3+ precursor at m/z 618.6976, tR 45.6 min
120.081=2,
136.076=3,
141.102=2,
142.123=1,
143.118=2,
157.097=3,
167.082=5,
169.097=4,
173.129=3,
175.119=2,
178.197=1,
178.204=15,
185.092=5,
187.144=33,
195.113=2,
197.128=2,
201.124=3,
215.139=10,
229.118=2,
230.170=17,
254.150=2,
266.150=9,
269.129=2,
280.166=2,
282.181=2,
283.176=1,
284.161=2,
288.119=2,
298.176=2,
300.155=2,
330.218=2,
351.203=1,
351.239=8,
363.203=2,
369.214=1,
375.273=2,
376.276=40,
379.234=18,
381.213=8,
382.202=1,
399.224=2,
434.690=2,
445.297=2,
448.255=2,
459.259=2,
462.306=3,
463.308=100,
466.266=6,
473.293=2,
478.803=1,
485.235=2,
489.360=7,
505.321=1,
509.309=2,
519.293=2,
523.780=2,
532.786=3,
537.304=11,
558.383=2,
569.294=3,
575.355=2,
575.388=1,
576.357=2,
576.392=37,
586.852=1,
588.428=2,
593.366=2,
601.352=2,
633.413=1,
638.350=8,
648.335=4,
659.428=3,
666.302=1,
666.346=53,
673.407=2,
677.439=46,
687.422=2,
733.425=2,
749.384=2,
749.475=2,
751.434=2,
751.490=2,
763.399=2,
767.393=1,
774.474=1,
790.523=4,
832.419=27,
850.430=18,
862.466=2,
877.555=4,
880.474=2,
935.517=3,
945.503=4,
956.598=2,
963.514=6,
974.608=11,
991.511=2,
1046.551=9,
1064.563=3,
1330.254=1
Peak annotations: [(141.102, "int(PA-CO)"), (157.097, "int(PS-CO)"), (167.082, "int(PS-H2O)"), (169.097, "int(PA)"), (173.129, "int(IS-CO)"), (185.092, "int(PS)"), (187.144, "a2"), (195.113, "int(PP)"), (197.128, "b2-H2O"), (201.124, "int(IS)"), (215.139, "b2"), (230.170, "intact tag"), (266.150, "int(PPA)"), (280.166, "int(PSI-H2O)"), (282.181, "int(PAI)"), (288.119, "int(SAE)"), (298.176, "int(PSI)"), (330.218, "y4-H2O^2+"), (369.214, "int(PAIS)"), (376.276, "y1"), (379.234, "int(LPPA)"), (399.224, "int(PSIT)"), (445.297, "y2-H2O"), (463.308, "y2"), (466.266, "int(PPAIS)"), (478.803, "y7-H2O^2+"), (537.304, "int(PPAISA)"), (558.383, "y3-H2O"), (569.294, "int(PAISAE)"), (575.355, "b6-H2O"), (576.392, "y3"), (593.366, "b6"), (659.428, "y4-H2O"), (677.439, "y4"), (733.425, "b8-H2O"), (751.434, "b8"), (790.523, "y5"), (862.466, "b9-H2O"), (877.555, "y6"), (880.474, "b9"), (956.598, "y7-H2O"), (974.608, "y7"), (1046.551, "b11-H2O"), (1064.563, "b11")]
Interpretation: TLPPAISAEPSITLSK(+229.16), probability 0.99
Modified residues: a TMT 6/10/11-plex tag on K16 | Elemental formula: C81[13C]4H145N18[15N]O26 | Calculated monoisotopic mass: 1853.0713 Da | Precursor mass error: -0.2 ppm | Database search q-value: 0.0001 | Source protein: Protein LYRIC (Mtdh, Q80WJ7) | Position in protein: 508-523 | Protein's organism: Mus musculus | Residues whose order the peaks leave open: T1-L2, P3-I6, S7-A8

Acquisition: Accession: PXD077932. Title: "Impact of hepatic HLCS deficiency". Organism of origin: Mus musculus. Digestion of the proteins employed trypsin. These are HCD spectra acquired on Orbitrap Fusion Lumos.